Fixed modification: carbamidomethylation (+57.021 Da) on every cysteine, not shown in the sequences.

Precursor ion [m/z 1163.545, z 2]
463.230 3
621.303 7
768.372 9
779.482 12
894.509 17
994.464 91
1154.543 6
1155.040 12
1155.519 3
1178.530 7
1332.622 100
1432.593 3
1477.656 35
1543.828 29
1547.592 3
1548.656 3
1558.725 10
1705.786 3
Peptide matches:
  RIPIIADDYCDPEFGTGCVK	90%
Monoisotopic mass: 2325.0770 Da
Explained intensity: 78%
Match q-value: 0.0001
From protein: Valine--tRNA ligase (valS, Q88P76)
Taxon: Pseudomonas putida
Order taken from the database: R1-D7, Y9-D11, P12-E13, G15-T16, G17-K20
Fragment annotation: y4 = 463.230, y6 = 621.303, y7 = 768.372, b7 = 779.482, b8 = 894.509, y9 = 994.464, p-H2O++ = 1154.543, p-NH3++ = 1155.040, b11 = 1332.622, y12 = 1432.593, y13 = 1547.592, b13 = 1558.725, b14 = 1705.786

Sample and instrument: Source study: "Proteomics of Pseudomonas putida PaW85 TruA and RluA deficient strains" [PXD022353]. Sampled organism(s): Pseudomonas putida KT2440. Sample details: strain: PaW85 (KT2440 isogenic); material: whole cells; genotype: truA deletion; medium: M9 glucose + casamino acids; time: mid-log phase. Digestion was done with trypsin. Measurements were performed with LTQ Orbitrap XL as the instrument.